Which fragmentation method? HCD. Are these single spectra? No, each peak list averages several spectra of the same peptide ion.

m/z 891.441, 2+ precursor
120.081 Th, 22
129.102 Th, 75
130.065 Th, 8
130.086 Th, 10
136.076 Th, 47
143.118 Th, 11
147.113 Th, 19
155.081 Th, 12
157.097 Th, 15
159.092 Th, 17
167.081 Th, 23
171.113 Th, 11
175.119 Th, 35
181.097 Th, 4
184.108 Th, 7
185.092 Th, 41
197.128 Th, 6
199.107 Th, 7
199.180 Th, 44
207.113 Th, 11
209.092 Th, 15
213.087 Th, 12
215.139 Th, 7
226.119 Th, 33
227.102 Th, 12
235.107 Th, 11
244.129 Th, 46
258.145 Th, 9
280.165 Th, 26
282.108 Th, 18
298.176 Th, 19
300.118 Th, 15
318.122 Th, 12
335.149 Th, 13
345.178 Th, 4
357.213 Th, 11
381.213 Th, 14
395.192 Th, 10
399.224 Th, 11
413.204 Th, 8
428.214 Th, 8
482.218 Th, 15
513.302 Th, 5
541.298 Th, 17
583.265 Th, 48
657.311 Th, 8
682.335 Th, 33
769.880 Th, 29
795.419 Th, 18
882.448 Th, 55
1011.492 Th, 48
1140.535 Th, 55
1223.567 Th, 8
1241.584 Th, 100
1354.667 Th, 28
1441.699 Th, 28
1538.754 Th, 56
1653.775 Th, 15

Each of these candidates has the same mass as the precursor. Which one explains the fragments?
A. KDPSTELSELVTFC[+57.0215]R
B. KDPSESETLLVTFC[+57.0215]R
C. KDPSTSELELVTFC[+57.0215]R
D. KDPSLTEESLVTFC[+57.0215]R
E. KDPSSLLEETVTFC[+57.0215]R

Pick D, KDPSLTEESLVTFC[+57.0215]R. Count the b and y ions that match: 14 for A, 13 for B, 13 for C, 18 for D and 12 for E.

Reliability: 0.99
Explained peaks: y1 (175.119), y2 (335.149), y3 (482.218), y4 (583.265), y5 (682.335), y6 (795.419), y7 (882.448), y8 (1011.492), y9 (1140.535), y10 (1241.584), y11 (1354.667), y12 (1441.699), y13 (1538.754), y13++ (769.880), y14 (1653.775), b2 (244.129), b4 (428.214), b5 (541.298), y2-NH3 (318.122), y10-H2O (1223.567), b2-H2O (226.119), b2-NH3 (227.102), a5 (513.302), internal PS-CO (157.097), internal PS-H2O (167.081), internal PS (185.092), internal LT-H2O (197.128), internal DP (213.087), internal LT (215.139), internal PSL-H2O (280.165), internal DPS-H2O (282.108), internal PSL (298.176), internal DPS (300.118), internal PSLT (399.224), internal DPSL (413.204), internal PSLTEE (657.311), imm(F) (120.081)